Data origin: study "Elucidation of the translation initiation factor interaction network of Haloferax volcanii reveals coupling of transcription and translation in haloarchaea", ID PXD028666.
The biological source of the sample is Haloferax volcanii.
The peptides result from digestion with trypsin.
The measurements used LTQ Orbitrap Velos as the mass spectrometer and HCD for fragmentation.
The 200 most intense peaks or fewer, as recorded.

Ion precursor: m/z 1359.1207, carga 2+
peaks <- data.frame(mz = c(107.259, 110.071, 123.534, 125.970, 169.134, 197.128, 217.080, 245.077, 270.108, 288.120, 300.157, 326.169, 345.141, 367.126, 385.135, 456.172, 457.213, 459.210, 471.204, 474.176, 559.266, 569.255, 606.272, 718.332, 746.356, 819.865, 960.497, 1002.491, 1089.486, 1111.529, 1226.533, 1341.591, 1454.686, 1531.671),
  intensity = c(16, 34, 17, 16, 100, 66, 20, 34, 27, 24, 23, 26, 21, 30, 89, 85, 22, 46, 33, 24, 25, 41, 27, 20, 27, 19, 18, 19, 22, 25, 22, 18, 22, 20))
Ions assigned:
mz,ion
459.21,y4+
606.27,y5+
288.12,b3+
474.18,b5+
245.08,y2-H2O+
270.11,b3-H2O+
385.14,b4-H2O+
456.17,b5-H2O+
569.26,b6-H2O+
169.13,int(PV-CO)
197.13,int(PV)
217.08,int(TD)
300.16,int(DAL)
326.17,int(PVE)
345.14,int(GTDA)
110.07,immonium H
Proposed sequence: EGTDALLDDLGEAHHTLHDAFPVED - toss-up, 60%
Measured neutral mass: 2716.227 Da